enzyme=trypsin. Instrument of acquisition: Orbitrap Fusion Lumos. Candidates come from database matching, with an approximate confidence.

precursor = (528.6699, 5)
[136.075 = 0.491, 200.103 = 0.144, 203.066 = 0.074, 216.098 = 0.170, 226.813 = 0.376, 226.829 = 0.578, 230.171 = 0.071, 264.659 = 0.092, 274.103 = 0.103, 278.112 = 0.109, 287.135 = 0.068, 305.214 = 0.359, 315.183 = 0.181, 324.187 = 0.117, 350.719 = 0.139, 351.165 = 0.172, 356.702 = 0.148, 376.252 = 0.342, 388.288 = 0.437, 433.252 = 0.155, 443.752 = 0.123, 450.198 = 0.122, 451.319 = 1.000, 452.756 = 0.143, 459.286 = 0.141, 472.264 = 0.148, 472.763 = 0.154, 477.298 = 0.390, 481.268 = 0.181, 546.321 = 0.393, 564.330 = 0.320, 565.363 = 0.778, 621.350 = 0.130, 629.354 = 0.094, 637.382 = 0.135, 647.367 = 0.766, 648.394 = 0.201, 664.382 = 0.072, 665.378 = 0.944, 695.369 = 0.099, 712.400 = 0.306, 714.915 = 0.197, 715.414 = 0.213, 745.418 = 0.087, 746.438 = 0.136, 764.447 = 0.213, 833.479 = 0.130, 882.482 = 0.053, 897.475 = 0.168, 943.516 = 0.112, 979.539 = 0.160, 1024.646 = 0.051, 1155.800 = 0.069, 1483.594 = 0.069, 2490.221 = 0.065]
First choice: [TMTpro]-ATSTVTGGYAQSDAQGQM[Oxidation]NK[TMTpro] [high]
Theoretical neutral mass: 2638.3154 Da
Precursor error: -0.9 ppm
Cleavages seen: 10 of 19
Observed mass: 2638.313 Da
Termini: one end was not made by the enzyme
Ion assignments:
- 451.319: y_1+
- 565.363: y_2+
- 712.400: y_3+
- 356.702: y_3++
- 897.475: y_5+
- 376.252: b_1+
- 477.298: b_2+
- 564.330: b_3+
- 665.378: b_4+
- 764.447: b_5+
- 979.539: b_8+
- 648.394: y_3-CH4SO+
- 695.369: y_3-NH3+
- 833.479: y_5-CH4SO+
- 459.286: b_2-H2O+
- 546.321: b_3-H2O+
- 647.367: b_4-H2O+
- 746.438: b_5-H2O+
- 637.382: a_4+
- 200.103: internal-AQ
- 203.066: internal-SD
- 216.098: internal-QS
- 274.103: internal-SDA
- 278.112: internal-GGY
- 287.135: internal-AQS
- 450.198: internal-YAQS
- 136.075: immonium Y
- 305.214: whole tag